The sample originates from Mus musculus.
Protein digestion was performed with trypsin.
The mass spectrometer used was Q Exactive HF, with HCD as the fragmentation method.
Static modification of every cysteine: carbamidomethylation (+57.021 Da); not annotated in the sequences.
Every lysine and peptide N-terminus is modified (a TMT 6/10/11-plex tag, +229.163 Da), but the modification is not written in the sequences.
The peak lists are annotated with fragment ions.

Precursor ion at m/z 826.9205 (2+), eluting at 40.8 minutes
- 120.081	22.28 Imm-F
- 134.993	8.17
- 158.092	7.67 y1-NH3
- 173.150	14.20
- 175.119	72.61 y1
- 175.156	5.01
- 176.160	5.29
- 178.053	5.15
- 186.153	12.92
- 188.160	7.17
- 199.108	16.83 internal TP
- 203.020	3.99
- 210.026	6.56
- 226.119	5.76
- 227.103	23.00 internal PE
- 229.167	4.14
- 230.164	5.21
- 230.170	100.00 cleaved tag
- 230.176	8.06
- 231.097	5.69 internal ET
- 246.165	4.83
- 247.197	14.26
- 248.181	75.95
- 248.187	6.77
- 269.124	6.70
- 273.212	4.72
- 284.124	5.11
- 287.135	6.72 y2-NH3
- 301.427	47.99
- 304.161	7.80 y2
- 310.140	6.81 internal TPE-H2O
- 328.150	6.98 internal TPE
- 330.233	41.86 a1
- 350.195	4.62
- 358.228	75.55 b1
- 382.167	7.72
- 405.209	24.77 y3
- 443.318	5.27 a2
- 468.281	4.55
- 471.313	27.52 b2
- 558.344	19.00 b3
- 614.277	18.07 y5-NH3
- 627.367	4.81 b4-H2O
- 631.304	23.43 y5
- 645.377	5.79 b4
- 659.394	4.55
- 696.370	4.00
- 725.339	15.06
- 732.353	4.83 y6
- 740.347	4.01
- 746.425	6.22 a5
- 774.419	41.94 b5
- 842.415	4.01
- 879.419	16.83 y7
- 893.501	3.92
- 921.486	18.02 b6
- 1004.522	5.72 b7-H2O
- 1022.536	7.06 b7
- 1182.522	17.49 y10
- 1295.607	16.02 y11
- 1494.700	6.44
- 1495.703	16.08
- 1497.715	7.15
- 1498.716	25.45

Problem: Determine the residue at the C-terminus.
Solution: Arginine (R)

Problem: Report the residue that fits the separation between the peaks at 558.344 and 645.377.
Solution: They sit 87.033 apart, and that matches serine (S) (residue mass 87.032).

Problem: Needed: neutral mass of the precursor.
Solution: The m/z less the proton mass (1.00728), all multiplied by 2, is 1651.826 Da.

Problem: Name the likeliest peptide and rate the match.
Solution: QLSSEFTPETER, probability 99%